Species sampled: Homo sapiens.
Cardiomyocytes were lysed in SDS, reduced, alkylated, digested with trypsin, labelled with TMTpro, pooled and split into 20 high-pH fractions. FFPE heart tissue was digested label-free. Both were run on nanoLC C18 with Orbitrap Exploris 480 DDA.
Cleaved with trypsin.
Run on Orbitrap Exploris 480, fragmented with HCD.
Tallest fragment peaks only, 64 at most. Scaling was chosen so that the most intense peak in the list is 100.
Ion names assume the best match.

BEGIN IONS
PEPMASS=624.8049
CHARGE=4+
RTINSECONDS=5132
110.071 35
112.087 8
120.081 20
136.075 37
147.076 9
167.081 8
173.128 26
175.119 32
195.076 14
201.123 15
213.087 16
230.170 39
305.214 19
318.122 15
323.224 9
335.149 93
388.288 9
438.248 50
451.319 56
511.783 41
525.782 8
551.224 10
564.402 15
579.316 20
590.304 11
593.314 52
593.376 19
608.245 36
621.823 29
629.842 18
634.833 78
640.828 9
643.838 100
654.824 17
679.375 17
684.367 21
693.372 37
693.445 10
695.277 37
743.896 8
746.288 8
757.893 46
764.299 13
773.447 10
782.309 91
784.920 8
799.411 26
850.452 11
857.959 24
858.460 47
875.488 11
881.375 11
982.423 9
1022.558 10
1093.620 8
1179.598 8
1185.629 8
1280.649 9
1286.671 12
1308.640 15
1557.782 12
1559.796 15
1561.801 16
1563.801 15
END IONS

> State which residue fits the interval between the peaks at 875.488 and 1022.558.
The difference is 147.070, which corresponds to phenylalanine (F), residue mass 147.068.

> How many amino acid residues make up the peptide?
19 amino acid residues.

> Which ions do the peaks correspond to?
| m/z | ion |
|---|---|
| 112.087 | Imm-R-NH3 |
| 120.081 | Imm-F |
| 136.075 | Imm-Y |
| 173.128 | int TV-CO |
| 175.119 | y1 |
| 201.123 | int TV |
| 305.214 | tag ion |
| 318.122 | y2-NH3 |
| 335.149 | y2 |
| 438.248 | b5(2+) |
| 511.783 | b6(2+) |
| 551.224 | y4 |
| 593.314 | b7(2+) |
| 608.245 | y5 |
| 634.833 | b8-H2O(2+) |
| 643.838 | b8(2+) |
| 684.367 | b9-H2O(2+) |
| 693.372 | b9(2+) |
| 695.277 | y6 |
| 757.893 | b10(2+) |
| 764.299 | y7-H2O |
| 782.309 | y7 |
| 799.411 | b11-H2O(2+) |
| 857.959 | b12(2+) |
| 858.460 | b5-NH3 |
| 875.488 | b5 |
| 881.375 | y8 |
| 982.423 | y9 |
| 1022.558 | b6 |
| 1185.629 | b7 |
| 1286.671 | b8 |

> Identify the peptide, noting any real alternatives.
(+304.21)-ARVEDFYTVETVSSGTDC(+57.02)R
Assignment confidence: 99%

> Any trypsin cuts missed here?
1 (after R2).

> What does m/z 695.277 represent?
m/z 695.277 is assigned as y6, that is, the last 6 residues (SGTDCR), charge 1+.